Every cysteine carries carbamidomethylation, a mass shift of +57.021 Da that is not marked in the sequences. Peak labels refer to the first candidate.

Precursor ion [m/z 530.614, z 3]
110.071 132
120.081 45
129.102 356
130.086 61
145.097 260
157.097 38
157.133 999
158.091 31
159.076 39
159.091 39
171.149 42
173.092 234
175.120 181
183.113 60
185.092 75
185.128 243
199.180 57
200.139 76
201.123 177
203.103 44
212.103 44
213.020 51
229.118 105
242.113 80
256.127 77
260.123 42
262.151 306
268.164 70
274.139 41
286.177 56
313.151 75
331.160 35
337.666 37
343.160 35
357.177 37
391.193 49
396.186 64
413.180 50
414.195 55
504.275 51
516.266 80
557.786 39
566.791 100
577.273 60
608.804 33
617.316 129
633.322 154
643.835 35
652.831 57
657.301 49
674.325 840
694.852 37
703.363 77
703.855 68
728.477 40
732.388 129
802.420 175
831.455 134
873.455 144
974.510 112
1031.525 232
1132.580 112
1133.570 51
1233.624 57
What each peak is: internal TA-CO = 145.10 | a2+ = 157.13 | y1-NH3+ = 158.09 | internal TG = 159.08 | immonium W = 159.09 | internal TA = 173.09 | y1+ = 175.12 | internal TT-H2O = 185.09 | b2+ = 185.13 | internal AK = 200.14 | internal TT = 203.10 | internal TTG-H2O = 242.11 | internal TAT-H2O = 256.13 | internal TTG = 260.12 | y2+ = 262.15 | b3-H2O+ = 268.16 | internal TAT = 274.14 | b3+ = 286.18 | internal ATTG = 331.16 | y5++ = 337.67 | y3+ = 391.19 | internal PWE = 413.18 | y9++ = 516.27 | y10-H2O++ = 557.79 | y10++ = 566.79 | y4+ = 577.27 | y11-NH3++ = 608.80 | y11++ = 617.32 | y12-H2O++ = 643.84 | y12++ = 652.83 | y5-NH3+ = 657.30 | y5+ = 674.33 | y13++ = 703.36 | y6+ = 802.42 | y7+ = 873.46 | y8+ = 974.51 | y9+ = 1031.53 | y10+ = 1132.58 | y11+ = 1233.62
Candidate: AITATTGTAKPWESR
Confidence: 0.99
Modified residues: none; Elemental formula: C69H112N20O23; Monoisotopic mass: 1588.8209 Da; Bonds covered: 13 of 14; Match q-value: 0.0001; Measured neutral mass: 1588.820 Da

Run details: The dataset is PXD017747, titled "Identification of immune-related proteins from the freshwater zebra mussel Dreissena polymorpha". Organism of origin: Dreissena polymorpha. The digest was prepared with trypsin. Instrument of acquisition: Q Exactive HF.